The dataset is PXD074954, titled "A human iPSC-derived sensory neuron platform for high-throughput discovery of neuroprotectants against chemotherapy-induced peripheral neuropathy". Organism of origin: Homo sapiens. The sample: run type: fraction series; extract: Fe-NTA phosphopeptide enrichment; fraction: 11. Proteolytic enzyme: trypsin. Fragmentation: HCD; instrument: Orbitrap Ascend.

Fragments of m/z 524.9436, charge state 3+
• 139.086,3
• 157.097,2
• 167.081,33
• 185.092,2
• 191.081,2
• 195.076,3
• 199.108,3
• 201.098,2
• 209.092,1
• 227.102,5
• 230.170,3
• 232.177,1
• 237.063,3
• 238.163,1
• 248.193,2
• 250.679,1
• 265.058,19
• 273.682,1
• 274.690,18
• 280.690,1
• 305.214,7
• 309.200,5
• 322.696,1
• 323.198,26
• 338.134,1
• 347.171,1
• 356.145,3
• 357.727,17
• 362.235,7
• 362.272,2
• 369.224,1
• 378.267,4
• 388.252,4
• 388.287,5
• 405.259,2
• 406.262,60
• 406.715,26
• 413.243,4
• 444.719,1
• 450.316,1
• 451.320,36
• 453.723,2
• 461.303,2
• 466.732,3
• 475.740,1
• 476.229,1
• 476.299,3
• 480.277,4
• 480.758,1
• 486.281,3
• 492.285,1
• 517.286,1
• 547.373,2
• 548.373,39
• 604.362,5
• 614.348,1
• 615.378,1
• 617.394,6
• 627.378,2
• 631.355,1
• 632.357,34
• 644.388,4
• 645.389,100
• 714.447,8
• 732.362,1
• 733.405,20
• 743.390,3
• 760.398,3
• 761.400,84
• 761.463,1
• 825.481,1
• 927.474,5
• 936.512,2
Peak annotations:
y1 +K[+304.2071] 451.320
y2 +P 548.373
y2++ 274.690
y4++ +PS[+79.9663] 406.715
b1 +[+304.2071]-T 406.262
b3 +PE 632.357
b4 +E 761.400
y3-H3PO4 617.394
y3-H3PO4++ 309.200
y4-H3PO4 714.447
y4-H3PO4++ 357.727
b3-H2O 614.348
b4-H2O 743.390
b6-H3PO4 927.474
a1 378.267
a3 604.362
a4 733.405
parent-H3PO4+++ 492.285
int. PE-CO 199.108
int. PE-H2O 209.092
int. PE 227.102
int. PS[+79.9663]-CO 237.063
int. PS[+79.9663] 265.058
int. PEE-H2O 338.134
int. PEE 356.145
cleaved tag 305.214
What it could be:
1. [+304.2071]-TPEEPS[+79.9663]PK[+304.2071] | 0.99
Mods: a TMTpro tag on the N-terminus, phosphorylation on S6 and a TMTpro tag on K8 | Chemical formula: C54[13C]14H112N11[15N]4O24P | Calculated monoisotopic mass: 1571.8093 Da | Precursor mass error: -0.2 ppm | Matched intensity: 62% | Backbone bonds with an ion: 5 of 7 | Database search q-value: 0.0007 | Observed mass: 1571.809 Da | Residues the ladder does not order: P2-E3, P5-S6